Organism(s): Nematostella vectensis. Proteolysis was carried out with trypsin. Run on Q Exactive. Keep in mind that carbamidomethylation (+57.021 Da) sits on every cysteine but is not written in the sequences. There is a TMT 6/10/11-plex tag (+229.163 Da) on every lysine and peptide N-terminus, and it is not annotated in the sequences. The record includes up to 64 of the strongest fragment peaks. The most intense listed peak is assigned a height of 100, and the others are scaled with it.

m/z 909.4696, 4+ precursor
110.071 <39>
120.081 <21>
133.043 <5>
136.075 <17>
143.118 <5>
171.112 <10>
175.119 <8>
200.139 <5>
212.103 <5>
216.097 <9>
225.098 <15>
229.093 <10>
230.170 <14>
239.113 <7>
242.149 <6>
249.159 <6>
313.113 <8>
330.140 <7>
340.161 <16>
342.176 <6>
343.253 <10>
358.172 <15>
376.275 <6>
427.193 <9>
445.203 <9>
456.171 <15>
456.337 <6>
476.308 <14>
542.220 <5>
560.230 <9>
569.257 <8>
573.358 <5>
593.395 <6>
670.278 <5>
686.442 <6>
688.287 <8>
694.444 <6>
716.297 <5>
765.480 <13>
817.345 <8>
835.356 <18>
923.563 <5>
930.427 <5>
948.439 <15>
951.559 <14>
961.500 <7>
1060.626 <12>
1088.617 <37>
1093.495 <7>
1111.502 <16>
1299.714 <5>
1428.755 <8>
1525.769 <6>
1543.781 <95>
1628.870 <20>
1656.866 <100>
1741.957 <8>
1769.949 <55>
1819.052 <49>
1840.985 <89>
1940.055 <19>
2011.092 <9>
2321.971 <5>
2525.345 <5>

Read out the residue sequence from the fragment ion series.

At charge 4+, a precursor m/z of 909.4696 gives a neutral mass of 3633.849 Da.

y ladder from the C-terminus, baseline water + proton = 19.018:
y? 358.172: +339.154 = an unread stretch
y? 445.203: +87.031 = S
y? 560.230: +115.027 = D
y? 688.287: +128.057 = Q
y? 835.356: +147.069 = F
y? 948.439: +113.083 = L/I
y? 1111.502: +163.063 = Y
From the last y ion to the whole peptide (MH+): 2523.35 = an unread stretch

Series: b; read from: N-terminus; start: a proton (1.007):
b1 343.253: +342.246 = L/I with the terminal +229.16
b2 456.337: +113.084 = L/I
b3 593.395: +137.058 = H
b4 694.444: +101.049 = T
b5 765.480: +71.036 = A
b6 951.559: +186.079 = W
b7 1088.617: +137.058 = H
b9 1299.714: +211.097 = a mass that would fit N + P
b10 1428.755: +129.041 = E
b11 1543.781: +115.026 = D
b12 1656.866: +113.085 = L/I
b13 1769.949: +113.083 = L/I
b14 1840.985: +71.036 = A
b15 1940.055: +99.070 = V
b16 2011.092: +71.037 = A

Across the two ladders, b 2011.092 to the complement of y 1111.502: 513.27 = an unread stretch

Result: LLHTAWH<gap 211.097>EDLLAVA<gap 513.27>YLFQDS<gap 339.154>, incomplete where a mass is shown. L is written for L/I.

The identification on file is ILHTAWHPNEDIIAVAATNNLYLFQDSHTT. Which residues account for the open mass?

The gap of 211.097 is PN, calculated 211.096.
The gap of 513.27 is ATNNL, calculated 513.255.
The gap of 339.154 is HTT, calculated 339.154.
Whole peptide: calculated 3633.842 Da, measured 3633.849.

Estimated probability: 99%
Explained peaks: Imm-H (110.07) | Imm-F (120.08) | Imm-Y (136.08) | int AV-CO (143.12) | int AV (171.11) | int PN (212.10) | int TN (216.10) | int SH (225.10) | int NN (229.09) | tag ion (230.17) | int HT (239.11) | int AVA (242.15) | int TNN (330.14) | y3-H2O (340.16) | int NNL (342.18) | b1 (343.25) | y3 (358.17) | y4-H2O (427.19) | y4 (445.20) | int PNED (456.17) | b2 (456.34) | y5-H2O (542.22) | y5 (560.23) | int PNEDI (569.26) | b3 (593.40) | y6-H2O (670.28) | y6 (688.29) | b4 (694.44) | b5 (765.48) | y7-H2O (817.35) | y7 (835.36) | a6 (923.56) | y8-H2O (930.43) | y8 (948.44) | b6 (951.56) | a7 (1060.63) | b7 (1088.62) | y9-H2O (1093.50) | y9 (1111.50) | b9 (1299.71) | b10 (1428.76) | b11-H2O (1525.77) | b11 (1543.78) | a12 (1628.87) | b12 (1656.87) | a13 (1741.96) | b13 (1769.95) | b14 (1840.99) | b15 (1940.06) | b16 (2011.09)